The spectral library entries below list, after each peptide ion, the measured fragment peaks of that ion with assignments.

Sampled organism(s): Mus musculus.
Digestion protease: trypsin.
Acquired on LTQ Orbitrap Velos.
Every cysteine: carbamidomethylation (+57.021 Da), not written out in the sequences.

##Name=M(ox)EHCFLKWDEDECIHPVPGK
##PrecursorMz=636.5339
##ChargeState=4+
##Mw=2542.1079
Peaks
102.055   164 Imm-E
110.071   399 Imm-H
120.081   71 Imm-F
127.087   48 internal PG-CO
129.102   675 y1-H2O
130.086   126 y1-NH3
133.043   57 Imm-C(cam)
145.061   126
147.113   190 y1
155.082   44 internal PG
159.092   231 Imm-W
169.134   56
171.077   57
173.056   248
173.092   49
173.129   54
187.072   60
204.134   135 y2
230.077   76
242.187   51 internal LK
245.077   52 internal DE
270.111   54
275.209   90
283.177   56 y3-H2O
298.099   52 internal HC
301.187   1000 y3
317.689   45 y6(2+)
330.166   46
400.257   57 y4
454.275   54
497.308   275 y5
574.173   67 b4
584.413   71
621.038   46
624.866   45
632.267   45 b9(2+)
634.369   94 y6
640.801   47 y11(2+)
673.944   46
675.393   329
678.317   48
682.947   66 b15(3+)
698.319   91 y12(2+)
721.243   164 b5
724.929   114
754.305   76 b11(2+)
770.329   77 b6-CH4SO
770.480   102
775.451   146
775.954   159
791.357   74 y13(2+)
806.331   57 a6
834.329   255 b6
868.484   208
898.841   52 b13(2+)
899.326   86
907.541   150
961.476   183
962.412   47
1020.623   64
1095.431   60
1096.449   52
1152.555   53
1281.521   45
ID confidence: 98%